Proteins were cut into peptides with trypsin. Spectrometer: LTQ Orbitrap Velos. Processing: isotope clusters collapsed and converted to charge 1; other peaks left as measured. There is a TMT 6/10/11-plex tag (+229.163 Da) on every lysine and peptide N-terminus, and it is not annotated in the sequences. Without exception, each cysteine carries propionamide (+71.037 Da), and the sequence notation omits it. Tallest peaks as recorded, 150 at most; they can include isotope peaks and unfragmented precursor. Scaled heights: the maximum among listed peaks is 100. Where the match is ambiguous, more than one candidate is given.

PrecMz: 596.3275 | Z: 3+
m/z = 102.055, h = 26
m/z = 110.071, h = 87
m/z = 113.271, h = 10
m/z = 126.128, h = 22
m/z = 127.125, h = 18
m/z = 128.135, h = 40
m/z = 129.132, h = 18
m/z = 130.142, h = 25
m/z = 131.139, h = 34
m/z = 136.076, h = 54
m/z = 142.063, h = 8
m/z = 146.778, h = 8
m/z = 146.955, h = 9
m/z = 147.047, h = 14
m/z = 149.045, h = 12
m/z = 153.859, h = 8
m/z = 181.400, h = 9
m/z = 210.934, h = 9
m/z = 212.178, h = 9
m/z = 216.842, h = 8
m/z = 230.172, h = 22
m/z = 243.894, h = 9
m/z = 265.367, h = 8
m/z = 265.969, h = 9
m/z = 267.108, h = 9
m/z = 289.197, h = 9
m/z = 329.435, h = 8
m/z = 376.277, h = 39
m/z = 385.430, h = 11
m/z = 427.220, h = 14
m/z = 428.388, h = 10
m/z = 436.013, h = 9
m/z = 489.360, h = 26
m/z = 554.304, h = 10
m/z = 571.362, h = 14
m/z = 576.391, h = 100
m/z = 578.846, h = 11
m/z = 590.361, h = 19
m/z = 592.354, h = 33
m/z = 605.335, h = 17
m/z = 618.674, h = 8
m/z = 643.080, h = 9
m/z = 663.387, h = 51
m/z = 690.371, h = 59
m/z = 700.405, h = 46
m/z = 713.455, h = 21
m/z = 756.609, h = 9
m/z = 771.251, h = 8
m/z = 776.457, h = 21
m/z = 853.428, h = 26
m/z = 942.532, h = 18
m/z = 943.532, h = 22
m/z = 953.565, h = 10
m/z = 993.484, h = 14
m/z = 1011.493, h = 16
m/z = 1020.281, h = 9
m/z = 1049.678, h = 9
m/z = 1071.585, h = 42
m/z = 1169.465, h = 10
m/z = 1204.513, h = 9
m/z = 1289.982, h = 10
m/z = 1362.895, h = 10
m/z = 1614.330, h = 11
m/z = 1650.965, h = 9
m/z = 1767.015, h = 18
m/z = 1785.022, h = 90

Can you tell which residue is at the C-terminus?
K = lysine.

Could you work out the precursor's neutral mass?
Multiplying (m/z − 1.00728) by 3 gives a neutral mass of 1785.961 Da.

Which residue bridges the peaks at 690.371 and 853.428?
The peaks are 163.057 apart, matching tyrosine (Y) with residue mass 163.063.

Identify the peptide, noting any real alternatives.
1. EMSLYASLASEK (99%)

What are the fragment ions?
690.371 = b(4), 136.076 = imm Y, 663.387 = y(4), 128.135 = reporter, 376.277 = y(1), 131.139 = reporter, 592.354 = y(3), 853.428 = b(5), 102.055 = imm E, 130.142 = reporter, 126.128 = reporter, 230.172 = tag ion, 776.457 = y(5), 129.132 = reporter, 127.125 = reporter, 1011.493 = b(7), 993.484 = b(7)-H2O

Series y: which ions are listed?
y1, y3, y4 and y5.

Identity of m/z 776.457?
m/z 776.457 is y(5): the last 5 residues (LASEK), charge 1+.